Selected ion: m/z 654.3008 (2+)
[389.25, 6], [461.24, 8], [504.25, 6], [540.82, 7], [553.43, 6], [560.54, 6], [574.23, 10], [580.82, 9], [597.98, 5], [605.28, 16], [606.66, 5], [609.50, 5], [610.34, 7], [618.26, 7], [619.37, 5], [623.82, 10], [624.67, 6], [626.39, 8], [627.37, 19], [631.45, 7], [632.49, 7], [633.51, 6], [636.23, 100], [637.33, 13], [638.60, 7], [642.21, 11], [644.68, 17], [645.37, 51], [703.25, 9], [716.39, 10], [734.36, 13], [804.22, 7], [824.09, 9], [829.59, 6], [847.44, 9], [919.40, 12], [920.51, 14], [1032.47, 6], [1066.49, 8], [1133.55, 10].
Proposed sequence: (ac)-STDDLETDLTR
Confidence: 0.99
Formula: C52H86N14O25 | Calculated mass: 1306.5889 Da | Precursor mass error: -1.4 ppm | Matched intensity: 38% | Cleavages seen: 7 of 10 | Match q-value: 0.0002 | Taxon: Haloferax volcanii | Measured neutral mass: 1306.587 Da
Marked peaks:
389.25 y3
461.24 b4
504.25 y4
574.23 b5
580.82 y10-H2O(2+)
605.28 y5
645.37 p-H2O(2+)
703.25 b6
716.39 y6-H2O
734.36 y6
804.22 b7
847.44 y7
919.40 b8
1032.47 b9
1133.55 b10

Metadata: Sample: Haloferax volcanii. The sample: strain: H66; genotype: wild type; material: cells; extract: cytosolic fraction; medium: Hv-Ca medium with uracil; time: exponential phase (OD650 0.6-0.74). The enzyme used for digestion was trypsin. Acquired on LTQ Orbitrap Velos with CID. Low-resolution MS/MS; allow 0.5 m/z on fragment masses.